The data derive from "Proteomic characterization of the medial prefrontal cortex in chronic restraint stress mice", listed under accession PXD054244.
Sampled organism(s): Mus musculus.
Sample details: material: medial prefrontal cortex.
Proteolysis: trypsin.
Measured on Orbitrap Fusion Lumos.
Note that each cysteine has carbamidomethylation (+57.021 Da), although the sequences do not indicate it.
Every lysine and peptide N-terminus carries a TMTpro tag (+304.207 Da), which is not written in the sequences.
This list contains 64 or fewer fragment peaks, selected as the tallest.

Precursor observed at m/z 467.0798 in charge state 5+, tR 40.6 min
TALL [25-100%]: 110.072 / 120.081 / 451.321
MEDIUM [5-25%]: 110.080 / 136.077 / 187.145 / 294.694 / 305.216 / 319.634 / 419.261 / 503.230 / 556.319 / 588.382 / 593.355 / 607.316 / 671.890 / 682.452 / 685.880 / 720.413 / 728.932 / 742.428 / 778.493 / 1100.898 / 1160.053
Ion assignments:
imm. H	110.072
imm. F	120.081
y1	451.321
b1	419.261
b9++	685.880
y2++	294.694
b10++	742.428
y2	588.382
b2	556.319
cleaved tag	305.216
imm. Y	136.077
Hits:
1. NHLDYRPVALLFHK (fairly high)
Modified residues: only the fixed ones | Molecular formula: C97[13C]14H173N25[15N]4O25 | Calculated mass: 2330.3509 Da | Share of listed intensity explained: 67% | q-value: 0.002 | Observed mass: 2330.363 Da | Order not fixed by the main ion series: L3-A9, L11-F12